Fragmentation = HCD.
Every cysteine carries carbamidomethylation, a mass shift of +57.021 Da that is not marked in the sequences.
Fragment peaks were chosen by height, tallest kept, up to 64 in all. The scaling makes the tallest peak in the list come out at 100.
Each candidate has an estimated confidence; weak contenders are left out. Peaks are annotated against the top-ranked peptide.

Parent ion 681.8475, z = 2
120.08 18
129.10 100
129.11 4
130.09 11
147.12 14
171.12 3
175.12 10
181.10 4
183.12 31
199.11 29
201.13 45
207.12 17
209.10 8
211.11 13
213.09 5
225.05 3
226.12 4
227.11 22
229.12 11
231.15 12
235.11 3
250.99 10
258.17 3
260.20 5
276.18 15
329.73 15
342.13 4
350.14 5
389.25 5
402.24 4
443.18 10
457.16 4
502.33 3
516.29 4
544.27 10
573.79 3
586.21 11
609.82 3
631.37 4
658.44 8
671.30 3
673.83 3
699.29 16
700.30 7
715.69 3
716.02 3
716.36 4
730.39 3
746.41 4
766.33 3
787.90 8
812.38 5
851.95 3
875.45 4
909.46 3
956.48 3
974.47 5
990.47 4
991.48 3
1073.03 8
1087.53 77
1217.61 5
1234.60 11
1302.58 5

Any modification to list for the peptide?
Nope.

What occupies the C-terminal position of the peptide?
Lysine, K.

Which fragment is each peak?
147.12 is y(1)+ +K; 389.25 is y(3)+ +LE; 502.33 is y(4)+ +I; 631.37 is y(5)+ +E; 746.41 is y(6)+ +D; 875.45 is y(7)+ +E; 990.47 is y(8)+ +D; 1234.60 is y(10)+ +FP; 276.18 is b(2)+ +KF; 974.47 is b(8)+; 1087.53 is b(9)+ +L; 544.27 is b(9)++; 129.10 is y(1)-H2O+; 130.09 is y(1)-NH3+; 258.17 is b(2)-H2O+; 342.13 is int PDE; 457.16 is int PDED; 586.21 is int PDEDE; 699.29 is int PDEDEI; 120.08 is imm. F

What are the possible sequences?
KFPDEDEILEK [99%]

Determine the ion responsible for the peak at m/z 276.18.
mz=276.18; ion=b(2)+; description=the first 2 residues (KF), charge 1+

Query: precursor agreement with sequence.
The calculated m/z comes out at 681.8430, for an error of +6.6 ppm.

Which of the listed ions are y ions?
y1, y3, y4, y5, y6, y7, y8 and y10.

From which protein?
Eukaryotic translation initiation factor 2 subunit 2 (EIF2S2, P20042), residues 132 to 142.